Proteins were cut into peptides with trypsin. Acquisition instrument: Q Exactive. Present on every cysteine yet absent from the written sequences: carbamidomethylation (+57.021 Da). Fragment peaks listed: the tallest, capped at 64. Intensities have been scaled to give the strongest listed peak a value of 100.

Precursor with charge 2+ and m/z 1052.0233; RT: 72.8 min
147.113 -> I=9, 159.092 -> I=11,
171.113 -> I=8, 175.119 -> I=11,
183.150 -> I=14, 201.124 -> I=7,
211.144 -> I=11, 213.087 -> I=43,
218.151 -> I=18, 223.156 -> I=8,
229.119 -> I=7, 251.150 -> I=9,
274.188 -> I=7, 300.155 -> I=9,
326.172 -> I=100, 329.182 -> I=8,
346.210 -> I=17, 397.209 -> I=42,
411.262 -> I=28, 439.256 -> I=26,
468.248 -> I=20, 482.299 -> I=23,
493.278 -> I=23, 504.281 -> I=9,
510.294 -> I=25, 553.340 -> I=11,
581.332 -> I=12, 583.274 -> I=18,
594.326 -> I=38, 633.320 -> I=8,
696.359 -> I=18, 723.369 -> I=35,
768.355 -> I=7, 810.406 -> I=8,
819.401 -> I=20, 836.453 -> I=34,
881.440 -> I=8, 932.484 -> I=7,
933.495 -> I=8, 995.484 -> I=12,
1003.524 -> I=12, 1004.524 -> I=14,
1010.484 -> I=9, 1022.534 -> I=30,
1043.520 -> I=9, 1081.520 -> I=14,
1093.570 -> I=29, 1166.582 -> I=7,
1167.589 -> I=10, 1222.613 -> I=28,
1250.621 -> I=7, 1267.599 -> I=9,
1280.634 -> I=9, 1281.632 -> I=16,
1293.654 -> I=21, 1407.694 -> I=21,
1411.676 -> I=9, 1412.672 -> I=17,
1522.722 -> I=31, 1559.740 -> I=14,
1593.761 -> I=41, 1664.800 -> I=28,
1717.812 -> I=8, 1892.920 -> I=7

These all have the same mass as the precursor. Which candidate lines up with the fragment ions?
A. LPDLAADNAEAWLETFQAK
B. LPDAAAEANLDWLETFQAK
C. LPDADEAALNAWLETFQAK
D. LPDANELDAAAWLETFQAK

Answer: A (LPDLAADNAEAWLETFQAK).

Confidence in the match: secure, 99%
Matched peaks:
b_3 326.172
internal PD 213.087
internal PDLA 397.209
y_14 1593.761
y_5 594.326
y_6 723.369
y_7 836.453
y_13 1522.722
y_8 1022.534
y_9 1093.570
y_10 1222.613
y_15 1664.800
a_4 411.262
b_4 439.256
b_5 510.294
a_5 482.299
y_4 493.278
y_12 1407.694
y_11 1293.654
internal PDLAA 468.248
b_7 696.359
internal PDLAAD 583.274
y_2 218.151
y_3 346.210
y_8-H2O 1004.524
a_2 183.150
b_11 1081.520
y_18 2+ 995.484
b_6 581.332
b_2 211.144
W immonium 159.092
a_6 553.340
b_12 1267.599
y_1 147.113
prec-NH3 2+ 1043.520
internal DLA 300.155
b_10 1010.484
y_3-NH3 329.182
b_8 810.406
b_9 881.440
y_2-NH3 201.124
y_17 1892.920
internal DL 229.119
Probably mixed in: GIAGSGTFMNYAIWESLER, 2+, precursor 1051.51. Ions: b_2 171.113, y_1 175.119, y_4 504.281, y_5 633.320, y_6 819.401, y_7 932.484, y_8 1003.524, y_9 1166.582, y_10 1280.634, y_11 1411.676